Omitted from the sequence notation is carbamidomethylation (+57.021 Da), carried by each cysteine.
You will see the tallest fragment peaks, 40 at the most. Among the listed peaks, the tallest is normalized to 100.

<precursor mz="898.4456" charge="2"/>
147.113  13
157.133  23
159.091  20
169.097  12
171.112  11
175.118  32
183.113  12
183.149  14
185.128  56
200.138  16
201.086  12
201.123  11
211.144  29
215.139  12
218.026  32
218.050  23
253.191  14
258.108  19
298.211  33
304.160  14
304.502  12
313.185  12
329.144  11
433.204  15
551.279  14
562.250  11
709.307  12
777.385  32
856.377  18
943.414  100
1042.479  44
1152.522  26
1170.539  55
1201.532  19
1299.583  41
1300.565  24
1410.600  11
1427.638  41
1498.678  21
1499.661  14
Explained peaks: y1 (175.118), y2 (304.160), y3 (433.204), y4 (562.250), y5 (709.307), y6 (856.377), y7 (943.414), y8 (1042.479), y9 (1170.539), y10 (1299.583), y11 (1427.638), y12 (1498.678), b2 (185.128), b3 (298.211), y9-H2O (1152.522), y11-NH3 (1410.600), a2 (157.133), int QE (258.108), int LAQ (313.185), int AQE (329.144)
Ranking:
1. ALLAQEQVSFFEEER, 99%
Chemical formula: C80H122N20O27; Bond coverage: 13 of 14

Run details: Sample source (organism): Homo sapiens. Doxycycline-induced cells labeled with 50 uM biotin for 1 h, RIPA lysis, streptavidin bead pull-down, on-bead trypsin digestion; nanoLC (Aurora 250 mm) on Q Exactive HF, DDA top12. Recorded for this sample: material: cells; extract: streptavidin pull-down of biotinylated proteins. Proteins were digested with trypsin. MS instrument: Q Exactive HF. Processing: isotope clusters collapsed and converted to charge 1; other peaks left as measured.